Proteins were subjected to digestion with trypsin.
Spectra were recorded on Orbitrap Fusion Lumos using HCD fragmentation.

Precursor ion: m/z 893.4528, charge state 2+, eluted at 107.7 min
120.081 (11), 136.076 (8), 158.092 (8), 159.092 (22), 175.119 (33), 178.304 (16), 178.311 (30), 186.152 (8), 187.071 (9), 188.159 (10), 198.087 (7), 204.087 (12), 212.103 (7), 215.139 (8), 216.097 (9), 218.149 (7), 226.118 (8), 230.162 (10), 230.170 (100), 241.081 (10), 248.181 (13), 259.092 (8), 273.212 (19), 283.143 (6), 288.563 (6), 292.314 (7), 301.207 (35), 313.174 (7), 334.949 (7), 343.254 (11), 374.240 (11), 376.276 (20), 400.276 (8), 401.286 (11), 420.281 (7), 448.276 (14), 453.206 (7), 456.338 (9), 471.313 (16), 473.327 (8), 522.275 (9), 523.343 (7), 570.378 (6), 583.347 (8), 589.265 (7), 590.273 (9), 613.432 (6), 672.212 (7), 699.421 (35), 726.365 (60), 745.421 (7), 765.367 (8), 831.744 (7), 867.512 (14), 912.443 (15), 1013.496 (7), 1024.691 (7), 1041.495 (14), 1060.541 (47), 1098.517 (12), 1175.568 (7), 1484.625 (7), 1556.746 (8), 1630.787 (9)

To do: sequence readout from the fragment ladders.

Charge 2+ and m/z 893.4528 put the neutral mass of the precursor at 1784.891 Da.

y series, C-terminal end first, starting from the mass of water plus a proton (19.018):
y1 175.119: +156.101 = R
y3 401.286: +226.167 = a gap consistent with L/I + L/I
y ion 745.421: +344.135 = a gap (residues unknown)
y ion 1060.541: +315.120 = a gap (could be E + W, in either order)
y ion 1175.568: +115.027 = D
Remainder from the last y ion to MH+: 610.33 = a gap (residues unknown)

From a start of one proton (1.007), the b ions read from the N-terminal end:
b1 301.207: +300.200 = A with the terminal +229.16
b2 448.276: +147.069 = F
b4 726.365: +278.089 = a gap (could be D + Y, or F + M, or M + M(+15.99), in either order)
b5 912.443: +186.078 = W
b6 1041.495: +129.052 = E

Across the two ladders, b 448.276 to the complement of y 1175.568: 163.06 = Y

Result: (+229.16)-AFYDWE(344.135 Da)(226.167 Da)R, incomplete where a mass is shown.

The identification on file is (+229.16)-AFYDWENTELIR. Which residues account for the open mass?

The gap of 344.135 is NTE, calculated 344.133.
The gap of 226.167 is LI, calculated 226.168.
Whole peptide: calculated 1784.894 Da, measured 1784.891.

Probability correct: 0.99
Annotation:
ion	m/z
immonium F	120.08
immonium Y	136.08
y1-NH3	158.09
immonium W	159.09
y1	175.12
intact tag	230.17
a1	273.21
b1	301.21
y3	401.29
a2	420.28
b2	448.28
a3	583.35
b4	726.37
y6	745.42
b5	912.44
a6	1013.50
b6	1041.50
y8	1060.54
y9	1175.57